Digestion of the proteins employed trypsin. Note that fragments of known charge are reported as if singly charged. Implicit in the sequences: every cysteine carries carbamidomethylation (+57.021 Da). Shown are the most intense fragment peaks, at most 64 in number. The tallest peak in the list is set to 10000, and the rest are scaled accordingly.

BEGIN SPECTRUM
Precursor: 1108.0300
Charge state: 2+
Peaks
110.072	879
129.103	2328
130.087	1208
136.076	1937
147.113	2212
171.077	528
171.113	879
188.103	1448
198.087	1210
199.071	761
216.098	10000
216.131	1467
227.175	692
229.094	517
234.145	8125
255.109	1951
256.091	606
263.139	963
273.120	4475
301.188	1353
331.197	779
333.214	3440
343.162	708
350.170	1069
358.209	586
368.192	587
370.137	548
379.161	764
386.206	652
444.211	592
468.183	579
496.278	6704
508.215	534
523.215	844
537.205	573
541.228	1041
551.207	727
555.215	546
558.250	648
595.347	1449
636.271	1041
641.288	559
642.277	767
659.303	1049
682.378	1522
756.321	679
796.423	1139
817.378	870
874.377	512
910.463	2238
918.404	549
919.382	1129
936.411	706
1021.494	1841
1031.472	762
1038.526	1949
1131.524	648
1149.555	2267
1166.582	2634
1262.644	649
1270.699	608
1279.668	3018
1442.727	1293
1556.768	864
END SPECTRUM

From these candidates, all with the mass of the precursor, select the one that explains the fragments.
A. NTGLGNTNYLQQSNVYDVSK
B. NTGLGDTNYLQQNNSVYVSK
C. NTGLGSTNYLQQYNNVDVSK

B. b and y ions matched: 6 for A, 19 for B and 8 for C.

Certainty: 0.99
Annotation:
147.113: y1
234.145: y2
333.214: y3
496.278: y4
595.347: y5
682.378: y6
796.423: y7
910.463: y8
1038.526: y9
1166.582: y10
1279.668: y11
1442.727: y12
1556.768: y13
216.098: b2
273.120: b3
386.206: b4
558.250: b6
659.303: b7
936.411: b9
129.103: y1-H2O
130.087: y1-NH3
1021.494: y9-NH3
1149.555: y10-NH3
1262.644: y11-NH3
198.087: b2-H2O
199.071: b2-NH3
255.109: b3-H2O
256.091: b3-NH3
368.192: b4-H2O
541.228: b6-NH3
641.288: b7-H2O
642.277: b7-NH3
756.321: b8-NH3
918.404: b9-H2O
919.382: b9-NH3
1031.472: b10-H2O
188.103: a2
358.209: a4
171.113: internal-GL
229.094: internal-NN
263.139: internal-VY
343.162: internal-GLGD
350.170: internal-SVY
379.161: internal-TNY
136.076: Imm-Y